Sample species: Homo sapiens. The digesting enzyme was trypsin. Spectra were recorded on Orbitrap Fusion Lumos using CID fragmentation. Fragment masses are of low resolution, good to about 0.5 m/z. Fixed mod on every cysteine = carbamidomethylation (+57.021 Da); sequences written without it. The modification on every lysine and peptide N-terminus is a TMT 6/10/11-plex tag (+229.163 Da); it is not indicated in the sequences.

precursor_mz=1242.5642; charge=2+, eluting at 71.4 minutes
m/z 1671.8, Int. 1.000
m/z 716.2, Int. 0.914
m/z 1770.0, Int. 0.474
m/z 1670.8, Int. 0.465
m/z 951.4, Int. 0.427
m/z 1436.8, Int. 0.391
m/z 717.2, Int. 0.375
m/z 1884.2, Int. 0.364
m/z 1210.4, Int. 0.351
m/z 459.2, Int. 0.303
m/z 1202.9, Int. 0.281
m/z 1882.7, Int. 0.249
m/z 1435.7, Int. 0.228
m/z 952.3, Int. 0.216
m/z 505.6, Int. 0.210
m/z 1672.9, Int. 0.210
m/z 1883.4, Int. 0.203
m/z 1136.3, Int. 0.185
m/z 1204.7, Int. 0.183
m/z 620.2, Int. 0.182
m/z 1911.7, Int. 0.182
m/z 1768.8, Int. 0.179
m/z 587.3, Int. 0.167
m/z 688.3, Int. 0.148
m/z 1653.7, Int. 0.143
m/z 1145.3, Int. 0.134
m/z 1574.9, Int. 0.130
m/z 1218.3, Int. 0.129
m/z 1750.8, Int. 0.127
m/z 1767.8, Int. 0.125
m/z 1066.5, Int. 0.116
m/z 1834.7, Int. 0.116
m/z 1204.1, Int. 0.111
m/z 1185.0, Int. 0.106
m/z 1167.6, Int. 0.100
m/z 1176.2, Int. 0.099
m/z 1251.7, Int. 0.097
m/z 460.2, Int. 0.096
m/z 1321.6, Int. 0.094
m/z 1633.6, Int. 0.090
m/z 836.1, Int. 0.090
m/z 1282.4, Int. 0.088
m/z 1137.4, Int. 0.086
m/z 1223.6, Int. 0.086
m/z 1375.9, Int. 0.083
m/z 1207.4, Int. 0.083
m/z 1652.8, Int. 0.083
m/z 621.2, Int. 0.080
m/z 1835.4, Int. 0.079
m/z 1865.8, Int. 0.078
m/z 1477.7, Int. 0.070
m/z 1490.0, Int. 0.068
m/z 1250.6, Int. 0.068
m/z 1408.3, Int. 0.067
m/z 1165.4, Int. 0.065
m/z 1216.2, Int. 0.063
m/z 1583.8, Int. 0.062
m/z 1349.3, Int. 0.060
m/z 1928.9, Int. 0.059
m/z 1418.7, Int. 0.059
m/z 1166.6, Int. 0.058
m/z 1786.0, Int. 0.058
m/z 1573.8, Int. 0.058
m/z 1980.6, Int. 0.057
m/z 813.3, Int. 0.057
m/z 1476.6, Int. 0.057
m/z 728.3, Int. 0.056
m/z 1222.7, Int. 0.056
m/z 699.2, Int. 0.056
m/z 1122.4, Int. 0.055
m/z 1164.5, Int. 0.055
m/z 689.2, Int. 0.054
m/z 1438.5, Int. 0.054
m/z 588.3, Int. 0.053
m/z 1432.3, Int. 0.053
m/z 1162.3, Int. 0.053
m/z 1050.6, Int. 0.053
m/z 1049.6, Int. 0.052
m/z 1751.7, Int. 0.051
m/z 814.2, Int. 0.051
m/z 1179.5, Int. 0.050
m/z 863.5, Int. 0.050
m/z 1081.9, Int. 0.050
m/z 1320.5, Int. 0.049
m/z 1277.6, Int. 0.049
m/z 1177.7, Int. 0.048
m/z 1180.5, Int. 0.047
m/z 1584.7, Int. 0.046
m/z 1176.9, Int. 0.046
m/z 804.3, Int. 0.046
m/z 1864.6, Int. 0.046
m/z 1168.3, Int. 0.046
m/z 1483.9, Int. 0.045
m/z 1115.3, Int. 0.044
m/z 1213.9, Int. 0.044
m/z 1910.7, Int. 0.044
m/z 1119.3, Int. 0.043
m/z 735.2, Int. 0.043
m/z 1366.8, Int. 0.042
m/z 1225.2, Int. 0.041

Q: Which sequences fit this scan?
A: NDQEPPPEALDFS(+79.97)DDEK [99%]

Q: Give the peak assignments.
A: b2 459.2; b2 isotope 460.2; b3 587.3; b3 isotope 588.3; y3 620.2; y3 isotope 621.2; a4 688.3; b4-NH3 699.2; b4 716.2; b4 isotope 717.2; y4 735.2; y5-H3PO4 804.3; b5 813.3; y6-H3PO4 951.4; y6-H3PO4 isotope 952.3; y6 1049.6; y7-H3PO4 1066.5; b8 1136.3; b8 isotope 1137.4; y7 1164.5; b9 1207.4; y9-H3PO4 1250.6; y8 1277.6; b10 1320.5; b11-NH3 1418.7; b11 1435.7; y11-H3PO4 1476.6; y10 1477.7; y12-H3PO4 1573.8; y11 1574.9; y12-H2O 1653.7; y13-H3PO4 1670.8; y12 1671.8; y12 isotope 1672.9; y13-H2O 1750.8; y13 1768.8; b14 1864.6

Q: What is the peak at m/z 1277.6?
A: m/z 1277.6 is y8: the last 8 residues (LDFSDDEK), charge 1+.

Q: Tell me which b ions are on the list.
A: b2, b3, b4, b5, b8, b9, b10, b11 and b14.